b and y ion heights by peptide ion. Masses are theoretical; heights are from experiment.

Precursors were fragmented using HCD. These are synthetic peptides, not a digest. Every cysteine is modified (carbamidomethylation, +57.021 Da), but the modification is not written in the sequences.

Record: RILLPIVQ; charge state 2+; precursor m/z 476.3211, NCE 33
147.076 | 0.720 <y1>,
246.145 | 0.300 <y2>,
248.684 | 0.010 <b4++>,
297.210 | 0.090 <b5++>,
383.277 | 0.050 <b3>,
456.282 | 0.040 <y4>,
496.361 | 0.540 <b4>,
593.413 | 0.040 <b5>,
706.497 | 1.000 <b6>,
805.566 | 0.410 <b7>

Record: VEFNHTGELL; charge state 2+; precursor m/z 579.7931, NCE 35
132.102 | 0.470 <y1>,
229.118 | 0.480 <b2>,
245.186 | 0.250 <y2>,
457.704 | 0.030 <b8++>,
627.289 | 0.170 <b5>,
728.336 | 0.160 <b6>,
783.400 | 0.060 <y7>,
785.358 | 0.150 <b7>,
914.400 | 1.000 <b8>,
930.468 | 0.230 <y8>,
1027.484 | 0.140 <b9>,
1059.510 | 0.080 <y9>

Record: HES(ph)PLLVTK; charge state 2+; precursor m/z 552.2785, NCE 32
147.113 | 0.420 <y1>,
248.160 | 1.000 <y2>,
267.109 | 0.500 <b2>,
322.626 | 0.030 <b5++>,
347.229 | 0.360 <y3>,
379.168 | 0.030 <b6++>,
434.107 | 0.230 <b3>,
460.313 | 0.170 <y4>,
479.226 | 0.040 <b8++>,
573.397 | 0.020 <y5>,
644.244 | 0.570 <b5>,
670.450 | 0.410 <y6>,
757.328 | 0.610 <b6>,
837.448 | 0.070 <y7>,
856.396 | 0.250 <b7>,
966.491 | 0.050 <y8>

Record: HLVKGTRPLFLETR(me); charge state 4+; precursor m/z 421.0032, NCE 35
189.135 | 0.260 <y1>,
251.150 | 1.000 <b2>,
266.658 | 0.020 <y4++>,
268.171 | 0.020 <b5++>,
290.182 | 0.690 <y2>,
334.878 | 0.020 <b9+++>,
350.219 | 0.200 <b3>,
396.746 | 0.050 <b7++>,
419.225 | 0.640 <y3>,
445.272 | 0.060 <b8++>,
501.814 | 0.290 <b9++>,
532.309 | 0.310 <y4>,
573.835 | 0.070 <y9++>,
575.348 | 0.100 <b10++>,
602.346 | 0.280 <y10++>,
666.393 | 0.030 <y11++>,
679.377 | 0.030 <y5>,
772.470 | 0.070 <y13++>,
889.514 | 0.070 <y7>

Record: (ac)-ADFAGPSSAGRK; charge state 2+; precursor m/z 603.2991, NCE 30
147.113 | 0.020 <y1>,
229.082 | 0.190 <b2>,
303.172 | 0.010 <y6++>,
351.698 | 0.180 <y7++>,
360.235 | 0.050 <y3>,
376.150 | 0.690 <b3>,
380.209 | 0.310 <y8++>,
415.728 | 0.190 <y9++>,
431.272 | 0.080 <y4>,
447.187 | 0.250 <b4>,
489.262 | 0.250 <y10++>,
504.209 | 0.060 <b5>,
518.305 | 0.110 <y5>,
546.775 | 0.100 <y11++>,
605.337 | 0.090 <y6>,
702.389 | 0.530 <y7>,
759.411 | 1.000 <y8>,
830.448 | 0.460 <y9>,
977.516 | 0.040 <y10>,
1059.485 | 0.010 <b11>,
1092.543 | 0.020 <y11>

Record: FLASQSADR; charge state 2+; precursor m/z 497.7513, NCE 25
175.119 | 0.020 <y1>,
261.160 | 0.420 <b2>,
332.156 | 0.010 <y6++>,
332.197 | 0.080 <b3>,
361.183 | 0.030 <y3>,
367.675 | 0.030 <y7++>,
419.229 | 0.020 <b4>,
424.217 | 0.040 <y8++>,
448.215 | 0.110 <y4>,
547.287 | 0.010 <b5>,
576.274 | 0.080 <y5>,
663.306 | 0.290 <y6>,
734.343 | 1.000 <y7>,
847.427 | 0.060 <y8>

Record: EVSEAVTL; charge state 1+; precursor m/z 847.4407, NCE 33
229.118 | 0.350 <b2>,
233.150 | 0.270 <y2>,
316.150 | 0.170 <b3>,
332.218 | 0.050 <y3>,
445.193 | 0.340 <b4>,
516.230 | 1.000 <b5>,
615.298 | 0.160 <b6>

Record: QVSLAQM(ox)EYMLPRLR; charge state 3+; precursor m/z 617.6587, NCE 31
175.119 | 0.140 <y1>,
228.134 | 0.180 <b2>,
271.182 | 0.020 <y4++>,
288.203 | 0.030 <y2>,
315.166 | 0.050 <b3>,
327.724 | 0.030 <y5++>,
474.776 | 0.140 <y7++>,
539.297 | 0.120 <y8++>,
541.357 | 0.080 <y4>,
612.815 | 0.300 <y9++>,
627.346 | 0.020 <b6>,
654.441 | 0.020 <y5>,
676.844 | 0.460 <y10++>,
712.363 | 0.850 <y11++>,
768.905 | 0.200 <y12++>,
785.481 | 0.020 <y6>,
812.421 | 1.000 <y13++>,
861.955 | 0.060 <y14++>,
948.545 | 0.020 <y7>

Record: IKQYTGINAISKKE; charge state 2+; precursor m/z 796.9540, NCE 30
148.060 | 0.040 <y1>,
242.186 | 0.770 <b2>,
276.155 | 0.720 <y2>,
370.245 | 0.770 <b3>,
404.250 | 0.230 <y3>,
491.282 | 0.620 <y4>,
533.308 | 0.160 <b4>,
604.366 | 0.160 <y5>,
634.356 | 0.130 <b5>,
659.380 | 0.060 <b12++>,
675.404 | 0.150 <y6>,
676.364 | 0.630 <y12++>,
691.377 | 0.070 <b6>,
723.427 | 0.660 <b13++>,
740.412 | 0.950 <y13++>,
789.446 | 0.360 <y7>,
804.461 | 0.110 <b7>,
902.531 | 0.090 <y8>,
918.504 | 0.070 <b8>,
959.552 | 0.530 <y9>,
989.541 | 0.120 <b9>,
1060.600 | 0.700 <y10>,
1102.625 | 0.310 <b10>,
1189.658 | 0.100 <b11>,
1223.663 | 1.000 <y11>,
1317.753 | 0.170 <b12>,
1351.722 | 0.710 <y12>

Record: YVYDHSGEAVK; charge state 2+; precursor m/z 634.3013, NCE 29
147.113 | 0.236 <y1>,
246.181 | 0.073 <y2>,
263.139 | 0.400 <b2>,
317.218 | 0.073 <y3>,
364.190 | 0.091 <y7++>,
421.704 | 0.073 <y8++>,
426.202 | 0.018 <b3>,
503.235 | 0.746 <y9++>,
511.714 | 0.018 <b9++>,
541.229 | 0.036 <b4>,
552.770 | 0.291 <y10++>,
590.314 | 0.218 <y6>,
678.288 | 0.055 <b5>,
727.373 | 0.309 <y7>,
765.320 | 0.055 <b6>,
842.400 | 0.327 <y8>,
951.384 | 0.127 <b8>,
1005.464 | 1.000 <y9>,
1022.421 | 0.309 <b9>,
1104.532 | 0.055 <y10>,
1121.490 | 0.182 <b10>